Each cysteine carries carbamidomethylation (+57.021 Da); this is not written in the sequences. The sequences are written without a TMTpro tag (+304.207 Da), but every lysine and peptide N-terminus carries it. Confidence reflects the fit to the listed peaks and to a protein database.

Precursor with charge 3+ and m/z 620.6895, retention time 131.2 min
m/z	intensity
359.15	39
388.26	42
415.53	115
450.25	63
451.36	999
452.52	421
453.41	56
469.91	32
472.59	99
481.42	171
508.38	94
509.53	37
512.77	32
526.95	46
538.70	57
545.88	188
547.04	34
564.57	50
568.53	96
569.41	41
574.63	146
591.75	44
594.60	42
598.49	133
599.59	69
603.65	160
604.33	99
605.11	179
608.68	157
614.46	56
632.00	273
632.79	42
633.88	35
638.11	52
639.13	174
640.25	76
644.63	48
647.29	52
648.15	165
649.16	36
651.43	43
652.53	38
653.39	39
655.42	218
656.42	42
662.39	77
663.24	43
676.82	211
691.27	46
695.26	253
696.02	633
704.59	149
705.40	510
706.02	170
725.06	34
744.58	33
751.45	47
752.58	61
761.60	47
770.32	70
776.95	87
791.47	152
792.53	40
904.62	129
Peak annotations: y1 451.36, b10^2+ 705.40, y1 iso1 452.52, b9^2+ 632.00, y3 655.42, b7^2+ 545.88, b6^2+ 481.42, b8^2+ 603.65, b4 791.47, y2 598.49, b5 904.62, b3 662.39, y2 iso1 599.59, y5^2+ 450.25, b3 iso1 663.24, b4 iso1 792.53
Likeliest peptide: MILELGEDGFK (99%)
Cleavages seen: 8 of 10
Protein match: Mitochondrial genome maintenance exonuclease 1 (MGME1, Q9BQP7)
Residues: 156-166
Organism: Homo sapiens
Neutral mass: 1859.047 Da
Order not shown by the fragments: M1-L3

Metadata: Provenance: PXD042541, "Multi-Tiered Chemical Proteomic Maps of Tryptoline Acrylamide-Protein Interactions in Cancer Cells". The sample was obtained from Homo sapiens. The sample: strain: Ramos; material: cells. Proteins were cut into peptides with trypsin. How were the ions fragmented? By CID. MS2 resolution: low (0.5 m/z tolerance).